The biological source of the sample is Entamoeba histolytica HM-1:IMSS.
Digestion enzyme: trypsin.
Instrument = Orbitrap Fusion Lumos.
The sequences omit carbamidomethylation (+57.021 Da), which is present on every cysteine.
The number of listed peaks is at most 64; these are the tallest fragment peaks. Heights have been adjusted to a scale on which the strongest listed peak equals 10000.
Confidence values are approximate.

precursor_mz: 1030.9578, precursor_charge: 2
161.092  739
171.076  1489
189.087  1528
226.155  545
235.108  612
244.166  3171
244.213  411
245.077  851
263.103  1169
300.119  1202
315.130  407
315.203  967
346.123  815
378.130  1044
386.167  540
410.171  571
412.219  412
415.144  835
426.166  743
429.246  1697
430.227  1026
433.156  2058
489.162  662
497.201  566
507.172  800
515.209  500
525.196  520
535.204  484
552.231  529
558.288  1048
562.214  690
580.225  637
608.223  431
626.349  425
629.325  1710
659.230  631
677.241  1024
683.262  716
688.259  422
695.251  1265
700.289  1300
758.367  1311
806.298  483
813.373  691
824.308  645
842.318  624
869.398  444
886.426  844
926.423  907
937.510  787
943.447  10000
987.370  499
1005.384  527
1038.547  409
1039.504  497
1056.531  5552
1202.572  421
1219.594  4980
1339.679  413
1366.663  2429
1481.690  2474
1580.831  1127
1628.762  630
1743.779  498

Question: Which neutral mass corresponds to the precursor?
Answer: In daltons, 2059.901, from (m/z − 1.00728) × 2.

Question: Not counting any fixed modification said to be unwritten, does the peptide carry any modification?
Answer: None.

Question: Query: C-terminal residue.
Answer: Lysine, i.e. K.

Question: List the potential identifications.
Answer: STEDFDFYIGQEAENAPK (secure, 99%)

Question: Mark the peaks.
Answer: 161.092 -> a2 | 171.076 -> b2-H2O | 189.087 -> b2 | 226.155 -> y2-H2O | 235.108 -> internal DF-CO | 244.166 -> y2 | 245.077 -> internal ED | 263.103 -> internal DF | 300.119 -> b3-H2O | 315.130 -> internal GQE | 315.203 -> y3 | 346.123 -> internal TED | 378.130 -> internal DFD | 386.167 -> internal GQEA | 410.171 -> internal FDF | 412.219 -> y4-NH3 | 415.144 -> b4-H2O | 426.166 -> internal DFY | 429.246 -> y4 | 433.156 -> b4 | 507.172 -> internal EDFD | 525.196 -> internal DFDF | 552.231 -> a5 | 558.288 -> y5 | 562.214 -> b5-H2O | 580.225 -> b5 | 629.325 -> y6 | 677.241 -> b6-H2O | 695.251 -> b6 | 758.367 -> y7 | 824.308 -> b7-H2O | 842.318 -> b7 | 869.398 -> y8-NH3 | 886.426 -> y8 | 926.423 -> y9-NH3 | 943.447 -> y9 | 987.370 -> b8-H2O | 1005.384 -> b8 | 1039.504 -> y10-NH3 | 1056.531 -> y10 | 1202.572 -> y11-NH3 | 1219.594 -> y11 | 1366.663 -> y12 | 1481.690 -> y13 | 1628.762 -> y14 | 1743.779 -> y15

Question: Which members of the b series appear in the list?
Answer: b2, b4, b5, b6, b7 and b8.

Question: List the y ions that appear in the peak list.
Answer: y2, y3, y4, y5, y6, y7, y8, y9, y10, y11, y12, y13, y14 and y15.

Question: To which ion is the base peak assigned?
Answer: m/z 943.447 corresponds to y9, i.e. the last 9 residues (GQEAENAPK), charge 1+.

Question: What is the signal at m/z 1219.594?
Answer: That's y11 at m/z 1219.594, in other words the last 11 residues (YIGQEAENAPK), charge 1+.